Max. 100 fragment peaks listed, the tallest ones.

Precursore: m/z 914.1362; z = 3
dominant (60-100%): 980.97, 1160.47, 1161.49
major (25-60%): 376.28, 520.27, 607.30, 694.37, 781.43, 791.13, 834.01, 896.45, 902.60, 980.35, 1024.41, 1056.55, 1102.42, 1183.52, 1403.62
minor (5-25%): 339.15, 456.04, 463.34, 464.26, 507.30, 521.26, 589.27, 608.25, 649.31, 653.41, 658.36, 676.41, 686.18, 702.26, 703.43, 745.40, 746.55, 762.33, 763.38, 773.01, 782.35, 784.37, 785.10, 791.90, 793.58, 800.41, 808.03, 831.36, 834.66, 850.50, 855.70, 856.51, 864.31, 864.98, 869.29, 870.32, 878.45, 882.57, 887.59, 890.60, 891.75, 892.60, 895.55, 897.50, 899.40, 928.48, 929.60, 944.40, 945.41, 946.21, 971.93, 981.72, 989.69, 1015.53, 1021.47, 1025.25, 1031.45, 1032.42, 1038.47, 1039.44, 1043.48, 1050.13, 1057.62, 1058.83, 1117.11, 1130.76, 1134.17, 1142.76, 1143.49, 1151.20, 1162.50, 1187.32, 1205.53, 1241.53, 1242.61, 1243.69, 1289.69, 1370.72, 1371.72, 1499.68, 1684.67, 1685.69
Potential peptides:
1) [TMT6plex]-EDEVELSEPLQSVQFSSSGSK[TMT6plex], probability 0.99
Modified residues: a TMT 6/10/11-plex tag on the N-terminus and a TMT 6/10/11-plex tag on K21; Elemental formula: C112[13C]8H192N26[15N]2O44; Monoisotopic mass: 2739.3856 Da; Error: +0.4 ppm; Share of listed intensity explained: 58%; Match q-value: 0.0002; Source protein: 5'-3' DNA helicase ZGRF1 (ZGRF1, Q86YA3); Protein positions: 893-913; Taxon: Homo sapiens; Order not shown by the fragments: E1-D2, E3-V4, P9-Q11
Assigned peaks: 980.97: b15 2+; 1160.47: b8; 1161.49: b8 13C; 781.43: y6; 1183.52: b20 2+; 520.27: y3; 1056.55: y8; 834.01: b13-H2O 2+; 607.30: y4; 791.13: y13 2+; 376.28: y1; 694.37: y5; 1130.76: b19-H2O 2+; 1031.45: b7; 944.40: b6; 928.48: y7; 782.35: y6 13C; 1057.62: y8 13C; 1242.61: y10; 463.34: y2; 831.36: b5; 899.40: y15 2+; 945.41: b6 13C; 793.58: b12 2+; 929.60: y7 13C; 1370.72: y11 or b10; 855.70: y14 2+; 702.26: b4; 784.37: b12-H2O 2+; 763.38: y6-H2O; 589.27: y4-H2O; 521.26: y3 13C; 1039.44: y8-NH3; 1684.67: b13; 608.25: y4 13C; 686.18: y11 2+ or b10 2+; 703.43: b4 13C; 1032.42: b7 13C; 1038.47: y8-H2O; 1243.69: y10 13C; 1134.17: y19 2+

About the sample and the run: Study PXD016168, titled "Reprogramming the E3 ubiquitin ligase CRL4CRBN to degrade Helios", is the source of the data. The sample originates from Homo sapiens. Enzyme: trypsin. The instrument in this experiment was Orbitrap Fusion Lumos; ions were fragmented by CID. Fragment masses are of low resolution, good to about 0.5 m/z.